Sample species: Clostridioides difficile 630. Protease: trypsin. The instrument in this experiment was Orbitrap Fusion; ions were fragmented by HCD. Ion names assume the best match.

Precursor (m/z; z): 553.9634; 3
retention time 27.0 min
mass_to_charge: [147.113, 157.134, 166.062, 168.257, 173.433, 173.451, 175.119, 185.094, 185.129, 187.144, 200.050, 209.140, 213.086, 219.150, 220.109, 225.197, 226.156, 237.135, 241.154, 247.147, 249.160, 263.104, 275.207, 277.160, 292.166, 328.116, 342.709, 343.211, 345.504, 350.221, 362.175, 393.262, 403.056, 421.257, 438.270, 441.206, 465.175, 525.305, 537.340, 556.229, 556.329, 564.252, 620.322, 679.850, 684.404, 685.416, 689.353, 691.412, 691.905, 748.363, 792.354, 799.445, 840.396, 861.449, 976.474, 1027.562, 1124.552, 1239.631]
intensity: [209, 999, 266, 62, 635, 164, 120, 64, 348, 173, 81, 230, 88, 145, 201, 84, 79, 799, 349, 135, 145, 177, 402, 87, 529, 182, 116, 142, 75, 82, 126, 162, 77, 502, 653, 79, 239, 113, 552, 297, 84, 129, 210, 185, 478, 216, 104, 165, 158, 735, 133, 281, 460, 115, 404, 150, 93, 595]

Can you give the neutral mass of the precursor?
The calculation (m/z − 1.00728) × 3 returns 1658.868 Da.

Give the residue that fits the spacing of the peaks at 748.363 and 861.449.
Gap 113.086: leucine or isoleucine (L/I), residue mass 113.084.

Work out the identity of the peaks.
- 157.13: a2
- 237.14: internal-VH
- 748.36: b7
- 438.27: y3
- 1239.63: y10
- 537.34: y4
- 292.17: internal-YK
- 421.26: b4
- 684.40: y5
- 976.47: b9
- 275.21: y2
- 185.13: b2
- 556.23: internal-PDDLD
- 799.45: y6
- 465.18: internal-HPDD
- 209.14: internal-VH-28
- 620.32: y10^2+
- 147.11: y1
- 679.85: y11-18^2+
- 328.12: internal-PDD
- 263.10: internal-DF
- 393.26: a4
- 1027.56: y8
- 219.15: internal-FV-28
- 247.15: internal-FV
- 342.71: y5^2+
- 861.45: b8
- 1124.55: y9-18
- 213.09: internal-PD
- 350.22: internal-IVH
- 185.09: internal-PD-28

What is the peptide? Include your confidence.
AIVHPDDLDFVYKK
Probability: 99%
Lower-ranked matches: none

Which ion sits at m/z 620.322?
For m/z 620.322, the assignment is y10^2+: the last 10 residues (PDDLDFVYKK), charge 2+.

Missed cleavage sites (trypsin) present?
The count is 1, after K13.

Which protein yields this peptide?
Diguanylate kinase signaling protein (CD630_14210, Q18BU3), residues 672 to 685.